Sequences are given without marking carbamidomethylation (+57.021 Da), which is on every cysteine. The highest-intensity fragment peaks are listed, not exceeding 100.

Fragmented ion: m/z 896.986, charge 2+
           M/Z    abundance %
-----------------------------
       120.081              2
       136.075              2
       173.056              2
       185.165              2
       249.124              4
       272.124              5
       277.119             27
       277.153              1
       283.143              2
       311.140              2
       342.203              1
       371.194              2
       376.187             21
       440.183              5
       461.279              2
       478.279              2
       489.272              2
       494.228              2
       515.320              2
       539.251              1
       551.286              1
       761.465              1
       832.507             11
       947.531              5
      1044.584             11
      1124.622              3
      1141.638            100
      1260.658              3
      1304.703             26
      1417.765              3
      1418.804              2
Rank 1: FEVIYPPDAAVLGFVR
Conf.: firm, 99%
Could also be: none
Modified residues: none; Monoisotopic mass: 1791.9560 Da; Residues whose order the peaks leave open: F1-E2, A10-L12, G13-R16
Fragment ions:
- 120.081: imm(F)
- 136.075: imm(Y)
- 249.124: a2
- 277.119: b2
- 277.153: int IY
- 342.203: int EVI
- 376.187: b3
- 461.279: a4
- 478.279: y4
- 489.272: b4
- 551.286: int PPDAAV
- 761.465: y7
- 832.507: y8
- 947.531: y9
- 1044.584: y10
- 1124.622: y11-NH3
- 1141.638: y11
- 1304.703: y12

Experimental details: The study's record names Spodoptera frugiperda and Trichoplusia ni. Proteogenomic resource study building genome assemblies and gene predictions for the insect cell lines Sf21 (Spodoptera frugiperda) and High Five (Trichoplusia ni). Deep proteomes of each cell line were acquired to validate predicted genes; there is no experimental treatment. Sample conditions: strain: High Five; material: cells; extract: tryptic peptides, high pH reversed-phase prefractionated; method: MaxQuant Andromeda peak list, HCD FTMS. Protein digestion was performed with trypsin. The peak lists were processed by MaxQuant, which moves fragments of known charge to their 1+ m/z.